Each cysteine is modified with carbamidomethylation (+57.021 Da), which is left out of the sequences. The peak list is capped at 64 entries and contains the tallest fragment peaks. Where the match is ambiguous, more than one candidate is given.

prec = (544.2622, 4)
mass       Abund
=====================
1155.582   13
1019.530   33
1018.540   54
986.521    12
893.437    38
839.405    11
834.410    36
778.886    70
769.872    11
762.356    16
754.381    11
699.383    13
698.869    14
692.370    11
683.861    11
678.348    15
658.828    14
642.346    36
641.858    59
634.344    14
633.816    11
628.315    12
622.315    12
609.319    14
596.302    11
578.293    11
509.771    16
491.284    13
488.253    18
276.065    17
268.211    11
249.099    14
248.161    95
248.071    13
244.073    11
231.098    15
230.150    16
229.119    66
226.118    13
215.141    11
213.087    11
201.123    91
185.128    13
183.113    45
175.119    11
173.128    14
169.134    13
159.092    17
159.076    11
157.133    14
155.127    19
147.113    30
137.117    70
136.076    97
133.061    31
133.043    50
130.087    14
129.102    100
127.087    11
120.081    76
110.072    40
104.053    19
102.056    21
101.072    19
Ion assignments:
y1-H2O: 129.102
y2: 248.161
a2: 201.123
y12++: 778.886
b2: 229.119
y8: 1018.540
immonium C(cam): 133.043
immonium H: 110.072
y14++: 893.437
y13-NH3++: 834.410
y1: 147.113
immonium M: 104.053
immonium Q: 101.072
int. LMKD: 488.253
immonium W: 159.092
y2-H2O: 230.150
y8++: 509.771
y1-NH3: 130.087
y11++: 698.869
y4: 491.284
y9: 1155.582
y5: 622.315
y10-NH3++: 633.816
y12-H2O++: 769.872
y9++: 578.293
Likeliest peptide: LDCTQCLQHPWLMKDTK
Chance of being right: 0.99
Mods: only the fixed ones; Monoisotopic mass: 2173.0119 Da; Error: +3.6 ppm; Explained intensity: 51%; Bonds covered: 10 of 16; From protein: Myosin light chain kinase, smooth muscle (MYLK, Q15746)

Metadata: The biological material was derived from Homo sapiens. Digestion was done with trypsin. These are HCD spectra.